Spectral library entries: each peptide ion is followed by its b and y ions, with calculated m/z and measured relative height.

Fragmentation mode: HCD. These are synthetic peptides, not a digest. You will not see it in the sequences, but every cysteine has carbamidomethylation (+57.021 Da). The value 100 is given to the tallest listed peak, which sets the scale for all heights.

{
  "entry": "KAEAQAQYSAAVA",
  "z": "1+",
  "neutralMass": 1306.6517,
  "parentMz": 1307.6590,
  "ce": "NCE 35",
  "ions": [[200.1394, 14, "b2"], [329.1819, 26, "b3"], [400.2191, 26, "b4"], [528.2776, 65, "b5"], [599.3148, 100, "b6"], [709.3515, 25, "y7"], [727.3734, 94, "b7"], [890.4366, 83, "b8"], [977.4687, 46, "b9"], [1048.5059, 60, "b10"], [1119.5430, 91, "b11"], [1218.6113, 56, "b12"]]
}

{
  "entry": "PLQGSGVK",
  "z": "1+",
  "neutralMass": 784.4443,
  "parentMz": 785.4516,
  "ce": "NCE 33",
  "ions": [[147.1128, 17, "y1"], [211.1441, 28, "b2"], [246.1812, 7, "y2"], [303.2027, 17, "y3"], [339.2027, 55, "b3"], [390.2347, 34, "y4"], [396.2242, 19, "b4"], [447.2562, 100, "y5"], [483.2562, 14, "b5"], [540.2776, 25, "b6"], [575.3148, 58, "y6"], [639.3461, 35, "b7"], [688.3988, 38, "y7"]]
}

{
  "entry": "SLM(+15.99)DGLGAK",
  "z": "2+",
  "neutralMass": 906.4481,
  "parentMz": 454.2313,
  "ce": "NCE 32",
  "ions": [[147.1128, 20, "y1"], [201.1234, 25, "b2"], [218.1499, 7, "y2"], [275.1714, 30, "y3"], [354.1733, 4, "y7^2"], [388.2554, 7, "y4"], [410.7153, 11, "y8^2"], [445.2769, 34, "y5"], [560.3038, 47, "y6"], [707.3392, 100, "y7"], [820.4233, 2, "y8"]]
}

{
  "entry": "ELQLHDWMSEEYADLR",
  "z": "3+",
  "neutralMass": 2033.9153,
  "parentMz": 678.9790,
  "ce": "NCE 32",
  "ions": [[175.1190, 12, "y1"], [243.1339, 6, "b2"], [288.2030, 100, "y2"], [319.1689, 3, "y5^2"], [371.1925, 3, "b3"], [403.2299, 15, "y3"], [474.2671, 36, "y4"], [621.3355, 6, "b5"], [637.3304, 57, "y5"], [736.3624, 12, "b6"], [766.3730, 51, "y6"], [776.3303, 6, "y12^2"], [895.4156, 25, "y7"], [922.4418, 23, "b7"], [982.4476, 62, "y8"], [1053.4822, 10, "b8"], [1113.4882, 6, "y9"], [1140.5143, 3, "b9"], [1269.5569, 3, "b10"], [1299.5674, 3, "y10"], [1398.5995, 6, "b11"], [1414.5944, 3, "y11"]]
}

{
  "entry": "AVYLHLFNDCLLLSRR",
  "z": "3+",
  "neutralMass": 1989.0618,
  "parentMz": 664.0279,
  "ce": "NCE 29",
  "ions": [[171.1128, 12, "b2"], [175.1190, 11, "y1"], [266.1717, 2, "y4^2"], [334.1761, 32, "b3"], [447.2602, 3, "b4"], [459.2711, 19, "y7^2"], [516.7845, 1, "y8^2"], [573.8060, 6, "y9^2"], [584.3191, 8, "b5"], [644.4202, 2, "y5"], [647.3403, 35, "y10^2"], [697.4032, 6, "b6"], [703.8823, 67, "y11^2"], [772.4117, 100, "y12^2"], [828.9538, 35, "y13^2"], [908.4824, 2, "b15^2"], [910.4854, 46, "y14^2"], [917.5349, 4, "y7"], [1073.5415, 2, "b9"]]
}